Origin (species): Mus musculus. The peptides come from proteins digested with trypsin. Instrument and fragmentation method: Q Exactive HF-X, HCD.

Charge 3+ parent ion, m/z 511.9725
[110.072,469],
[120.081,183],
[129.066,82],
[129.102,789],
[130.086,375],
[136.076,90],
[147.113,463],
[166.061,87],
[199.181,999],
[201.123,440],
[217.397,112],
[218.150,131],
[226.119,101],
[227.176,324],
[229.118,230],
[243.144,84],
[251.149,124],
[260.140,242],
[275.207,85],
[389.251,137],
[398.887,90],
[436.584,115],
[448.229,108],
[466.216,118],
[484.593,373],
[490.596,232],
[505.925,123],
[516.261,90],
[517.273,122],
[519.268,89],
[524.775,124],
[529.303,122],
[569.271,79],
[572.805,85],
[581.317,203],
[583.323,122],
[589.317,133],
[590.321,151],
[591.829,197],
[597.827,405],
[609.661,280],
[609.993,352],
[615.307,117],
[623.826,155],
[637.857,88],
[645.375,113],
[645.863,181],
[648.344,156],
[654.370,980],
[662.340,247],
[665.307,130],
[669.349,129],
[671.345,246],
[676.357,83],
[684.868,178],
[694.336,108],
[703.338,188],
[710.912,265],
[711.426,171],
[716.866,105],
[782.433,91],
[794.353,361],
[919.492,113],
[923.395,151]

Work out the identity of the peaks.
y1 +K 147.113, y2 +K 275.207, y3 +N 389.251, y8++ 529.303, y9++ +H 597.827, y9+++ 398.887, y10++ +I 654.370, y10+++ 436.584, y11++ +I 710.912, b2 +LI 227.176, y1-H2O 129.102, y1-NH3 130.086, y9-NH3++ 589.317, y10-NH3++ 645.863, a2 199.181, Imm-H 110.072, Imm-F 120.081

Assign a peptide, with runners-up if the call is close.
1. LIIHFRDIHNKK - secure